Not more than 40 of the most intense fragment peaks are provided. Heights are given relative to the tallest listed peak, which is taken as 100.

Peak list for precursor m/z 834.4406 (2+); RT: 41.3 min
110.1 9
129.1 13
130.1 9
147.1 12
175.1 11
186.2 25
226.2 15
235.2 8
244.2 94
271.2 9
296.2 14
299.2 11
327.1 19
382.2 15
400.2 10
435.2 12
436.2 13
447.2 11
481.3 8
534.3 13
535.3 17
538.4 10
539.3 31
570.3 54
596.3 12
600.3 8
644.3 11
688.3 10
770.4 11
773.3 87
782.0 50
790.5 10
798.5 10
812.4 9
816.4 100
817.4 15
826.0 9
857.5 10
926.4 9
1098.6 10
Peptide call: ANITVNK(cam)NSVPNDPK (fair, 70%)
Explained peaks: 244.2: y2; 570.3: y5; 186.2: b2; 382.2: b4-H2O; 226.2: y2-H2O; 436.2: y8 2+; 129.1: y1-H2O; 596.3: b6-NH3; 147.1: y1; 299.2: b3; 798.5: b7; 400.2: b4; 1098.6: b10; 271.2: a3; 481.3: b5-H2O

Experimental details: Biological source: Salmonella phage SPN3US. Conditions of this sample: material: cells; medium: M9CA medium with glucose. Protease used: trypsin. Note that the instrument was Orbitrap Fusion Lumos. MS2 resolution: low (0.5 m/z tolerance).